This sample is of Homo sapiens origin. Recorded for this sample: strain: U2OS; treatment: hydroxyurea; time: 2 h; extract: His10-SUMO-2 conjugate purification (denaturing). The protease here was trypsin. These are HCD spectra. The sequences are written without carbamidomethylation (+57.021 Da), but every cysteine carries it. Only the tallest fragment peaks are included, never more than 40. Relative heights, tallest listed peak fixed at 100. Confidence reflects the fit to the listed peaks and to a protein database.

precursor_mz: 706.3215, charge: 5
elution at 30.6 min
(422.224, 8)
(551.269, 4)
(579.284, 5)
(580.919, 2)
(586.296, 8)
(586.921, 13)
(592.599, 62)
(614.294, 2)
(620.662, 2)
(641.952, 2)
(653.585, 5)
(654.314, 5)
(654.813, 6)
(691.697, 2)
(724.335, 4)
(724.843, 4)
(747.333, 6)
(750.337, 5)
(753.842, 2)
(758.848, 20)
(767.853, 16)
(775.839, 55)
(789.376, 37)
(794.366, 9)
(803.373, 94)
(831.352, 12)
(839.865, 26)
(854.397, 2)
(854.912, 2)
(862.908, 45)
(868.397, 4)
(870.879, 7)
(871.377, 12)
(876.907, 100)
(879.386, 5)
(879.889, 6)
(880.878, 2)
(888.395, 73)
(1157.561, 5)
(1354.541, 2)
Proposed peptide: NLSRDNRQENYGSAFPQGGENRNENEESTSK, probability 90%
Theoretical neutral mass: 3526.5694 Da; Mass error: +0.5 ppm; Explained intensity: 75%; Backbone bonds with an ion: 11 of 30; Order taken from the database: N1-D5, N6-N10, Y11-G12, G19-E26, S28-K31
Assigned peaks: y4 = 422.22, y5 = 551.27, b5 = 586.30, y16³⁺ = 592.60, b10²⁺ = 614.29, b12²⁺ = 724.34, b12²⁺ isotope = 724.84, y13²⁺ = 747.33, b13-H2O²⁺ = 758.85, b13²⁺ = 767.85, y14²⁺ = 775.84, b14²⁺ = 803.37, y15-NH3²⁺ = 831.35, y15²⁺ = 839.87, b15-NH3²⁺ = 868.40, b15²⁺ = 876.91, y16-H2O²⁺ = 879.39, y16-NH3²⁺ = 879.89, y16²⁺ = 888.40